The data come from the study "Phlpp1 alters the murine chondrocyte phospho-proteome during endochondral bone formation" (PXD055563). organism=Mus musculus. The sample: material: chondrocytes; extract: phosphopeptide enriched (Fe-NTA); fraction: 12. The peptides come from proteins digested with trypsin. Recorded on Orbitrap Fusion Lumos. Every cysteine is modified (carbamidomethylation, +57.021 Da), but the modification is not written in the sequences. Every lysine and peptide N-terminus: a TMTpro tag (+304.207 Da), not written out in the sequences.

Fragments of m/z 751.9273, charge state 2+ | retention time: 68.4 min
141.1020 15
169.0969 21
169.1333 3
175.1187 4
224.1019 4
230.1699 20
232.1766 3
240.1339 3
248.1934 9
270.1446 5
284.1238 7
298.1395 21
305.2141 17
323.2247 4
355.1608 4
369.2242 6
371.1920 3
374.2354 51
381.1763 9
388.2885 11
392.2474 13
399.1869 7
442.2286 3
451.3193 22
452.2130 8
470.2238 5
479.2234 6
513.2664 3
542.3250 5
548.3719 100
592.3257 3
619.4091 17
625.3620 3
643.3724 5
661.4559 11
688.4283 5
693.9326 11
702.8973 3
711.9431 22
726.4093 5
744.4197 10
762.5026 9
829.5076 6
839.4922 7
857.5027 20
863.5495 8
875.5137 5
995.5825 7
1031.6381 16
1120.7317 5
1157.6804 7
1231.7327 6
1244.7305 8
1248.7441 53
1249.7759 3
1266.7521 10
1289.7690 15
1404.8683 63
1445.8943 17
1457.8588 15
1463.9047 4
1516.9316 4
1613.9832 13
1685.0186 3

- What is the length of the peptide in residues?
  Number of residues: 8.

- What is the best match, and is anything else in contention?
  - S(+79.97)PATTLPK (confidence 99%)

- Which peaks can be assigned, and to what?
  y1	451.3193
y2	548.3719
y3	661.4559
y4	762.5026
y5	863.5495
y7	1031.6381
b3-H3PO4	542.3250
b4-H3PO4	643.3724
b5-H3PO4	744.4197
b6-H3PO4	857.5027
PAT internal	270.1446
PATT internal	371.1920
intact tag	305.2141

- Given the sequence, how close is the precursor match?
  Since the calculated m/z is 751.9274, the error works out to -0.1 ppm.